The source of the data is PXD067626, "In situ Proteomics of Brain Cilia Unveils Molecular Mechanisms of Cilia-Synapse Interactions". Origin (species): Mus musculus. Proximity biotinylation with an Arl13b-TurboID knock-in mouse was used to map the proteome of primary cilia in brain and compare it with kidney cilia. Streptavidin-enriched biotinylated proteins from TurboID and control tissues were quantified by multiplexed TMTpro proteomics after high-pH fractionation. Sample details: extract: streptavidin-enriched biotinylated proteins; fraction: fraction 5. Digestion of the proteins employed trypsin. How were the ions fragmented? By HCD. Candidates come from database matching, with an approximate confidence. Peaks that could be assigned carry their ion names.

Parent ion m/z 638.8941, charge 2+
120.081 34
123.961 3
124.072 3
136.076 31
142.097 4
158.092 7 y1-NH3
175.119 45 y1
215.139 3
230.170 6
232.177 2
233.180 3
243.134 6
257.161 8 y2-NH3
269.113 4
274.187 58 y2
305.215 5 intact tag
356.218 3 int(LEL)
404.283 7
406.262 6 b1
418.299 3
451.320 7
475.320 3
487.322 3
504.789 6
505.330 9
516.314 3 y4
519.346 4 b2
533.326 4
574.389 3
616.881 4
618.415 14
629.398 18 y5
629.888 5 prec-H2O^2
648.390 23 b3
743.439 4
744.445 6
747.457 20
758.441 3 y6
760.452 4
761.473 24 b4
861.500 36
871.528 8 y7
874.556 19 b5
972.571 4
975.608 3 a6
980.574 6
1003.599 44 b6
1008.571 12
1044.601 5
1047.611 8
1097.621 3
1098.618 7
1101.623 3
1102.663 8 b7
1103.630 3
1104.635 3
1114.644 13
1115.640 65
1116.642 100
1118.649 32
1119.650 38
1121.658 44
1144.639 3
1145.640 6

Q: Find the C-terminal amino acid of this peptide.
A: Arginine (R).

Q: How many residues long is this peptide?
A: 8 residues.

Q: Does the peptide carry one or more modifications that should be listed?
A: Yes. Modification list: a TMTpro tag on the N-terminus.

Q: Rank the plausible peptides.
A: [TMTpro]-TLELLEVR - very strong

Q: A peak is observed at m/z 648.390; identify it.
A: The annotation at m/z 648.390 is b3, which stands for the first 3 residues (TLE), charge 1+.